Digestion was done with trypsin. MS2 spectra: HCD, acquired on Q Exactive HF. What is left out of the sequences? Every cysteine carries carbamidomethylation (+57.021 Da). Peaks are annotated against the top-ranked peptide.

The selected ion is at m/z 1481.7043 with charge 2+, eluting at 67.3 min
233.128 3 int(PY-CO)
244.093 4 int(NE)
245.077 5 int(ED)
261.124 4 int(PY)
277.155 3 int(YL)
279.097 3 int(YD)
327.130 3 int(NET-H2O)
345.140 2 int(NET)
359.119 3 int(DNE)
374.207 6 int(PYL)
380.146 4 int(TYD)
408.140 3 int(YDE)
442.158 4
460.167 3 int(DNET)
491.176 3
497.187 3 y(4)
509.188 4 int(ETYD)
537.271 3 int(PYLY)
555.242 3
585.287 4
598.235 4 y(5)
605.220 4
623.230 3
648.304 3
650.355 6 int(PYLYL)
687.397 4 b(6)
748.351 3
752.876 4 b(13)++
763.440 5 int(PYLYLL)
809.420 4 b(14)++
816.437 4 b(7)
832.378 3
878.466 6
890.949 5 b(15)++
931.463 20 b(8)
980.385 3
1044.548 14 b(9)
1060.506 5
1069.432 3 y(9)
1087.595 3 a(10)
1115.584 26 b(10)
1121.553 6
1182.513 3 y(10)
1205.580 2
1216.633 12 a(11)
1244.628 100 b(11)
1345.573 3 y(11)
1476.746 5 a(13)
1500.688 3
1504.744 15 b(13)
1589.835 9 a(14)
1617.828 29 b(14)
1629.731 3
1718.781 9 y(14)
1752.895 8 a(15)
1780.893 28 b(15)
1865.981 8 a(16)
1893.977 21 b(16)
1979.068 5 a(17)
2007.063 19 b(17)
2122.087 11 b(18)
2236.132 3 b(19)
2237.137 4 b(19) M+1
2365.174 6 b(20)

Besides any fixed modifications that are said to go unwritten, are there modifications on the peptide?
No.

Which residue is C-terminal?
Alanine, symbol A.

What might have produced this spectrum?
AIAFQREDLAEPYLYLLDNETYDEA, probability 99%

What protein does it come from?
Uncharacterized protein ssl0461 (ssl0461, P73882), residues 59 to 83.

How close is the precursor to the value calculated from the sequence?
Compared with the calculated m/z (1481.7033), the error amounts to +0.7 ppm.

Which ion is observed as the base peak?
The annotation at m/z 1244.628 is b(11), which stands for the first 11 residues (AIAFQREDLAE), charge 1+.

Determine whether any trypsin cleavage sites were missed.
1 found, after R6.